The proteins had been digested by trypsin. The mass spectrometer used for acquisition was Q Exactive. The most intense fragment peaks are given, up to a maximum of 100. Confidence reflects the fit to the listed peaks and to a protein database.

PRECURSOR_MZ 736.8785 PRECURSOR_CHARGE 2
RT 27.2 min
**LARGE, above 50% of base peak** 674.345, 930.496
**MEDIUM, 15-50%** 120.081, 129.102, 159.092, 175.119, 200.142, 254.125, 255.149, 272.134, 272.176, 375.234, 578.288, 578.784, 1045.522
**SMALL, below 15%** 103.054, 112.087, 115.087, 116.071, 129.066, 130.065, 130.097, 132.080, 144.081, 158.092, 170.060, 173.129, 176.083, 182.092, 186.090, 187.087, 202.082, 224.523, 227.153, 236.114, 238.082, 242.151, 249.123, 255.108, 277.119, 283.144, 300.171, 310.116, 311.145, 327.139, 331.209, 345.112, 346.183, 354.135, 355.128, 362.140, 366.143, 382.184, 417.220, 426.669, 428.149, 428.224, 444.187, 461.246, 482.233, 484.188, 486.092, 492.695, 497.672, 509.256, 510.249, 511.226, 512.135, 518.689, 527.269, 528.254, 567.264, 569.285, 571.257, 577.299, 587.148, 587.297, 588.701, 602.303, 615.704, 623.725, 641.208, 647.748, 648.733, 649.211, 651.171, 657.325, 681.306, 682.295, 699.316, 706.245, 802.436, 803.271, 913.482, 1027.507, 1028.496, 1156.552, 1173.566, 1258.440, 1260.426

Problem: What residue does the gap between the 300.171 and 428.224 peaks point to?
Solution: The spacing comes out at 128.053. That corresponds to glutamine (Q), residue mass 128.059.

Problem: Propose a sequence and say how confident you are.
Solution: WLQDGAKPSDTVR (99%)

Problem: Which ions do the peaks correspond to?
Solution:
112.087,Imm-R-NH3
129.066,GA internal
158.092,y1-NH3
159.092,Imm-W
175.119,y1
242.151,LQ internal
272.176,a2
300.171,b2
375.234,y3
428.224,b3
577.299,y5
578.288,y11-H2O^2+
578.784,y11-NH3^2+
587.297,y11^2+
657.325,y6-NH3
674.345,y6
802.436,y7
913.482,y9-NH3
930.496,y9
1027.507,y10-H2O
1028.496,y10-NH3
1045.522,y10
1156.552,y11-NH3
1173.566,y11

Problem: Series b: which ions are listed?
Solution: b2 and b3.

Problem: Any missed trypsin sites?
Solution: No, none.

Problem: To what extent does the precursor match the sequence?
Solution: The m/z should be 736.8782 in theory, so the error is +0.3 ppm.